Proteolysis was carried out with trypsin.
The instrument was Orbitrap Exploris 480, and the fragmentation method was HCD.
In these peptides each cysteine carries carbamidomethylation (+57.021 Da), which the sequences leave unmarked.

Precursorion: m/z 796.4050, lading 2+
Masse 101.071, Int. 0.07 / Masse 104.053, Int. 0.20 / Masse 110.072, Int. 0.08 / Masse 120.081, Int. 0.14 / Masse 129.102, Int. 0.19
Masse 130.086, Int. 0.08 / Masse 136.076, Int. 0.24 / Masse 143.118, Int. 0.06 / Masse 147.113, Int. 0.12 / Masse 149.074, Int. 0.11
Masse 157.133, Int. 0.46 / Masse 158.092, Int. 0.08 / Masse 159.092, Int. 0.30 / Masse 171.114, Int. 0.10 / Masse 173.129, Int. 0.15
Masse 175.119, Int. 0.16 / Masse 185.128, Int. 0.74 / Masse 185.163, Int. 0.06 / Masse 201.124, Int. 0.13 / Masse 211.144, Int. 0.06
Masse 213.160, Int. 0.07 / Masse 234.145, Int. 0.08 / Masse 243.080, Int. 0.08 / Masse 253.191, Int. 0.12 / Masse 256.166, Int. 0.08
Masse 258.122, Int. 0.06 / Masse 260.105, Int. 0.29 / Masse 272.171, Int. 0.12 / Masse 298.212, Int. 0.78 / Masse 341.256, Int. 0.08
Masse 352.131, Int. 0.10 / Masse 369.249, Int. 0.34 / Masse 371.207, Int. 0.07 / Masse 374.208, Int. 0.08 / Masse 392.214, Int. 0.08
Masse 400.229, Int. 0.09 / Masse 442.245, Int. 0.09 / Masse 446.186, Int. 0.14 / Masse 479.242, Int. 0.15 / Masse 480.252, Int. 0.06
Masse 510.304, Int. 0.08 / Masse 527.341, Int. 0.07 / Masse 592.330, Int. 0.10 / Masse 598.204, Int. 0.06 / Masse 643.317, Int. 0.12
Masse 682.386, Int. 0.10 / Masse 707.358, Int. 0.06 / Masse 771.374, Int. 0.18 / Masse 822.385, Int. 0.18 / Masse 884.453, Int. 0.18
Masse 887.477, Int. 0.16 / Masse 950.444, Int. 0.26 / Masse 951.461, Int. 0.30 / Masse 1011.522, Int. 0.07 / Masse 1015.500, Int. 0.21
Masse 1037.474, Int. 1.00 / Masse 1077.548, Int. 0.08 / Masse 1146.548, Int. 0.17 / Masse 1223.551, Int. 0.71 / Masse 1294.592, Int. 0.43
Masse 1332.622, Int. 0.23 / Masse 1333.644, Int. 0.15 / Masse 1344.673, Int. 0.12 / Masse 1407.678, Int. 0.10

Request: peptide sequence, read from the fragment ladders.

The precursor ion at m/z 796.4050 carries charge 2+, so its neutral mass is 1590.795 Da.

y series, C-terminal end first, starting from the mass of water plus a proton (19.018):
y1 147.113: +128.095 = K
y2 234.145: +87.032 = S
y4 392.214: +158.069 = perhaps A + S, or G + T (order unknown)
y5 479.242: +87.028 = S
y6 592.330: +113.088 = L/I
y7 707.358: +115.028 = D
y8 822.385: +115.027 = D
y9 950.444: +128.059 = Q
y10 1037.474: +87.030 = S
y11 1223.551: +186.077 = W
y12 1294.592: +71.041 = A
y13 1407.678: +113.086 = L/I
From: last y ion; to: whole peptide (MH+); difference: 184.12 = perhaps A + L/I (order unknown)

The b ions, taken from the N-terminus, build up from a proton (1.007):
b2 185.128: +184.121 = perhaps A + L/I (order unknown)
b3 298.212: +113.084 = L/I
b4 369.249: +71.037 = A

Reading, N- to C-terminus: [gap 184.121]LAWSQDDLS[gap 158.069]SK (unresolved stretches are given as masses). Leu and Ile weigh the same, so both are written L.

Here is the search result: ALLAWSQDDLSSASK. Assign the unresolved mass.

184.121 Da is AL, whose residues add up to 184.121.
158.069 Da is SA, whose residues add up to 158.069.
Whole peptide: calculated 1590.789 Da, measured 1590.795.

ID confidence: 99%
Fragment matches: 101.071 [imm Q]; 129.102 [y1-H2O]; 130.086 [y1-NH3]; 147.113 [y1]; 157.133 [a2]; 159.092 [imm W]; 173.129 [int(LS-CO)]; 185.128 [b2]; 201.124 [int(LS)]; 234.145 [y2]; 258.122 [int(AW)]; 298.212 [b3]; 341.256 [a4]; 369.249 [b4]; 371.207 [int(LAW)]; 392.214 [y4]; 479.242 [y5]; 592.330 [y6]; 707.358 [y7]; 822.385 [y8]; 950.444 [y9]; 1037.474 [y10]; 1223.551 [y11]; 1294.592 [y12]; 1407.678 [y13]